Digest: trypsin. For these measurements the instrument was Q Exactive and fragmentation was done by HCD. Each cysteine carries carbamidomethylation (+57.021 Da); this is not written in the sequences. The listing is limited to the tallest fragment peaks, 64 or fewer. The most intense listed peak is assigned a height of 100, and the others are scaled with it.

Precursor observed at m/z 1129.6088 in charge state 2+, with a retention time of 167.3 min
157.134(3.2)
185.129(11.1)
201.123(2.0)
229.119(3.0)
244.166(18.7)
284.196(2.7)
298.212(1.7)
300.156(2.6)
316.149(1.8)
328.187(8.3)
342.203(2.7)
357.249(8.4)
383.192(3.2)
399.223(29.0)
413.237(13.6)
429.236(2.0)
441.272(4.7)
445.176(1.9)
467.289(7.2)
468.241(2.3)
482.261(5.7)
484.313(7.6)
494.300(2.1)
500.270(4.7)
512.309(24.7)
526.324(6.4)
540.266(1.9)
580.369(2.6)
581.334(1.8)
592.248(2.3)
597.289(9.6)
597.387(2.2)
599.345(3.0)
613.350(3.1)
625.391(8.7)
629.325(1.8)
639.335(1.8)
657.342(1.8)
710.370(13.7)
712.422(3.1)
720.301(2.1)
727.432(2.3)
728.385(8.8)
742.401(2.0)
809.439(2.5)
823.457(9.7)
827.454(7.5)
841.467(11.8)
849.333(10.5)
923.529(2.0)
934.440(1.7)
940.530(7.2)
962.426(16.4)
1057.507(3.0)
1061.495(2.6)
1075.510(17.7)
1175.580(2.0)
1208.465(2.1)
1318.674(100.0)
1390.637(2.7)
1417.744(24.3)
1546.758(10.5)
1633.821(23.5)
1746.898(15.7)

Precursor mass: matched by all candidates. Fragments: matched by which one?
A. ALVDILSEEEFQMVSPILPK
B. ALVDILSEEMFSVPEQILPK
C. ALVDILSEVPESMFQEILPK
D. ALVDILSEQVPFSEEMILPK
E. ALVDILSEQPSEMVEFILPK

C, peptide ALVDILSEVPESMFQEILPK. In terms of matched b and y ions, the counts are 13 for A, 14 for B, 16 for C, 13 for D and 13 for E.

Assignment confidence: near certain
Peak identities:
157.134	a2
185.129	b2
201.123	int(LS)
229.119	int(DI)
244.166	y2
284.196	b3
316.149	int(SEV)
328.187	int(LVD)
342.203	int(DIL)
357.249	y3
399.223	b4
429.236	int(DILS)
441.272	int(LVDI)
445.176	int(PESM)
484.313	a5
494.300	b5-H2O
512.309	b5
625.391	b6
712.422	b7
720.301	int(PESMFQ)
727.432	y6
823.457	b8-H2O
841.467	b8
940.530	b9
1318.674	y11
1417.744	y12
1546.758	y13
1633.821	y14
1746.898	y15